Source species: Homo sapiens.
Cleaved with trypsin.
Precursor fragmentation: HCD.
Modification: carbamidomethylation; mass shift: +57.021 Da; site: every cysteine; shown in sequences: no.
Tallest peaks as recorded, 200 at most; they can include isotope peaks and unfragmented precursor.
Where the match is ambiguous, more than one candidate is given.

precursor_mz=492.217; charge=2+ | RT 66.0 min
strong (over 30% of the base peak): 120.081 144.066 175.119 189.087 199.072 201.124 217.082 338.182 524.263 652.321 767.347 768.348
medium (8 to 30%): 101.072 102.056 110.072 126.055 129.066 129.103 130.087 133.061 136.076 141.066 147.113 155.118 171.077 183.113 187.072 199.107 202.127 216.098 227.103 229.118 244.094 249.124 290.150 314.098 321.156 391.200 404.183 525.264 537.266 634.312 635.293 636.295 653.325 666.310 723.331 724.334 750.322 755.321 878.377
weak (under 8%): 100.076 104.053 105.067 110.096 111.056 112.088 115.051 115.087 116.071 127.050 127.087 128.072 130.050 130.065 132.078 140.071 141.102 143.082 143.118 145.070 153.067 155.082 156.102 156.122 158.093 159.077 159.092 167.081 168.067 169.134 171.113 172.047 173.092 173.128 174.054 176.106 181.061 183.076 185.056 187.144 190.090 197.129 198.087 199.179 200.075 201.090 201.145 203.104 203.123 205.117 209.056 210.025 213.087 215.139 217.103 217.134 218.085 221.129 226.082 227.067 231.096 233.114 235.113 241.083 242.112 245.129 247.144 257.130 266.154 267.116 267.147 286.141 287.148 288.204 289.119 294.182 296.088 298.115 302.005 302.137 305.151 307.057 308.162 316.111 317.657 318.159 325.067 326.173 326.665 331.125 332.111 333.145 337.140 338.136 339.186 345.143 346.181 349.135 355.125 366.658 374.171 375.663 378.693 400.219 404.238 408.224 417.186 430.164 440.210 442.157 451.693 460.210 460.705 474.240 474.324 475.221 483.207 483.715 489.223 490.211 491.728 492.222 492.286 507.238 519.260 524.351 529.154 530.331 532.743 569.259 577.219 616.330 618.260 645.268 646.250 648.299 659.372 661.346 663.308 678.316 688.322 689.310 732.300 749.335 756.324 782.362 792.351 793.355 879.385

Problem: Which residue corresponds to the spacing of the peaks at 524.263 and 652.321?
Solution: The step is 128.058; glutamine (Q) has residue mass 128.059 and matches it.

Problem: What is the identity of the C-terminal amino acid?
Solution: Arginine, R.

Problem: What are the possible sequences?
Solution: DTDQWYR
Match probability: 0.99

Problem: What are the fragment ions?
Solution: 175.119 is y1 +R | 338.182 is y2 +Y | 524.263 is y3 +W | 652.321 is y4 +Q | 326.665 is y4^2+ | 767.347 is y5 +D | 217.082 is b2 +DT | 332.111 is b3 +D | 646.250 is b5 +QW | 158.093 is y1-NH3 | 321.156 is y2-NH3 | 507.238 is y3-NH3 | 634.312 is y4-H2O | 635.293 is y4-NH3 | 749.335 is y5-H2O | 750.322 is y5-NH3 | 375.663 is y5-NH3^2+ | 199.072 is b2-H2O | 314.098 is b3-H2O | 442.157 is b4-H2O | 189.087 is a2 | 483.207 is precursor-H2O^2+ | 216.098 is DQ-CO internal | 244.094 is DQ internal | 345.143 is TDQ internal | 101.072 is imm Q | 112.088 is imm R-NH3 | 136.076 is imm Y | 159.092 is imm W | 190.090 is a2 iso1 | 200.075 is b2-H2O iso1 | 217.103 is DQ-CO internal iso1 | 218.085 is b2 iso1 | 339.186 is y2 iso1 | 525.264 is y3 iso1 | 636.295 is y4-NH3 iso1 | 653.325 is y4 iso1 | 768.348 is y5 iso1

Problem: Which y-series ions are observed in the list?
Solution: y1, y2, y3, y4 and y5.